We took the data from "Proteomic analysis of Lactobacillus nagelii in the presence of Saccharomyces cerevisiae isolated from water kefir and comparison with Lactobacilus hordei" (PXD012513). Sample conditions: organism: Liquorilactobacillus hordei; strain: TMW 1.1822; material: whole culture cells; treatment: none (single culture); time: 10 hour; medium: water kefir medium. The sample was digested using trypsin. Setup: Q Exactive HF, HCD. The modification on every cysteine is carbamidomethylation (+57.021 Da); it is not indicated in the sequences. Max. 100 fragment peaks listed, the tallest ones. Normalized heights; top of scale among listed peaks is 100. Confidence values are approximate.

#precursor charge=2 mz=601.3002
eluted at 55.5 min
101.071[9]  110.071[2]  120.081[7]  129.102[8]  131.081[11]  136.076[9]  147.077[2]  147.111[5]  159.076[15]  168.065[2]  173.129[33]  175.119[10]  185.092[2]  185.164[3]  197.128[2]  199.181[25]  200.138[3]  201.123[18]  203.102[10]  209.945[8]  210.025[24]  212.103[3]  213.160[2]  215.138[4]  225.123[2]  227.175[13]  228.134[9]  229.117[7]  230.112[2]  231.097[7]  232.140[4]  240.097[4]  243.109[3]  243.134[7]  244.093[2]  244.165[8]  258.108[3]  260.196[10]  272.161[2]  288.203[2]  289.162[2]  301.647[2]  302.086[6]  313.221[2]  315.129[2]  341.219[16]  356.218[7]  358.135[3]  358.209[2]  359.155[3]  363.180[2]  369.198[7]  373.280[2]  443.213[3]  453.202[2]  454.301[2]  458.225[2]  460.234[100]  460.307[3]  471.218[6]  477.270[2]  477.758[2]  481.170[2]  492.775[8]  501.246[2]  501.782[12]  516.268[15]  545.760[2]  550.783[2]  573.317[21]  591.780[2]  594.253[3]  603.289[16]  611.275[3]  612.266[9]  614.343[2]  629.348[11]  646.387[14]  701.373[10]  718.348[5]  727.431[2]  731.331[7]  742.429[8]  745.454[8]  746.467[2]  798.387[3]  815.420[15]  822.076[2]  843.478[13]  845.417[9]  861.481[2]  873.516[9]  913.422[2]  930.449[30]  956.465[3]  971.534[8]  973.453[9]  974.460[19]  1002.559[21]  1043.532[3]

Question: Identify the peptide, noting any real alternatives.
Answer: SAIDNQIPMGR
Confidence in the match: 0.99

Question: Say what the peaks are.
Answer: [(460.234, "y4"), (930.449, "y8"), (573.317, "y5"), (815.420, "y7"), (159.076, "b2"), (131.081, "a2"), (701.373, "y6"), (175.119, "y1"), (612.266, "b6-17"), (101.071, "immonium Q"), (244.165, "a3"), (471.218, "internal IDNQ"), (232.140, "y2"), (358.135, "internal DNQ"), (798.387, "y7-17"), (1043.532, "y9"), (611.275, "b6-18"), (913.422, "y8-17"), (363.180, "y3"), (272.161, "b3")]
Likely co-fragmented peptide: TEQTLIFGHR (2+), giving b2 231.097, b3 359.155, y3 369.198, y4 516.268, y5 629.348, y7 843.478